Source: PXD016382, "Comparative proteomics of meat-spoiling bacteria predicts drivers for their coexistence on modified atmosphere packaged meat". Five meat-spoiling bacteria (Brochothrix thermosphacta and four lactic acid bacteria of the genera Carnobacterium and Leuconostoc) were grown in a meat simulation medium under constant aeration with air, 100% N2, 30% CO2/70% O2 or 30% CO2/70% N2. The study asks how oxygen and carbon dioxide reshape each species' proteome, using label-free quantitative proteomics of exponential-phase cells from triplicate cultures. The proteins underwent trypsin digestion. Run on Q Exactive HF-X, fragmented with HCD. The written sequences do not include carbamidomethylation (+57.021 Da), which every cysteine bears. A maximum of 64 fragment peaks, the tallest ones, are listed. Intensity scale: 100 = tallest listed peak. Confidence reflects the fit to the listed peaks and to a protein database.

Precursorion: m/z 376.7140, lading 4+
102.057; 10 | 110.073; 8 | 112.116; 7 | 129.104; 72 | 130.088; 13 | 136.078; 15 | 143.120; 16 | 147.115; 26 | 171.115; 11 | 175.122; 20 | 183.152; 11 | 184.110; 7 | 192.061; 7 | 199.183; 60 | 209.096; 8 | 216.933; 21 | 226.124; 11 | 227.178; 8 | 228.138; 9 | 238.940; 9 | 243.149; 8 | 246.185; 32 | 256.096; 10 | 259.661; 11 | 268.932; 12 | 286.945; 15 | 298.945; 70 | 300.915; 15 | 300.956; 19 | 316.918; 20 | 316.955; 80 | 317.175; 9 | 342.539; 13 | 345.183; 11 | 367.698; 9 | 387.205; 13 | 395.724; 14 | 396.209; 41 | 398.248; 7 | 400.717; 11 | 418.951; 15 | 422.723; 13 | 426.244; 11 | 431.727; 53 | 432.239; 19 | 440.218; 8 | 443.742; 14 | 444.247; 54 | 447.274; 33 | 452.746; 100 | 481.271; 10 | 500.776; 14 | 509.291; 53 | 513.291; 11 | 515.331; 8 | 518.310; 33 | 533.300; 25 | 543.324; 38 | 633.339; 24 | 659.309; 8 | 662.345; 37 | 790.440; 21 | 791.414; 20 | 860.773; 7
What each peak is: 175.122 is y1 | 228.138 is int VAG | 259.661 is y5++ | 317.175 is y6++ | 345.183 is b3 | 367.698 is y7++ | 387.205 is y8-H2O++ | 396.209 is y8++ | 422.723 is y9-H2O++ | 426.244 is b4-H2O | 431.727 is y9++ | 444.247 is b4 | 447.274 is y4 | 481.271 is y10++ | 518.310 is y5 | 543.324 is b5 | 633.339 is y6 | 791.414 is y8
Peptide: KTDVVVAGTDAGSKR - 99%
Modified residues: none; Error: +14.4 ppm; Intensity explained: 30%; Bond coverage: 10 of 14; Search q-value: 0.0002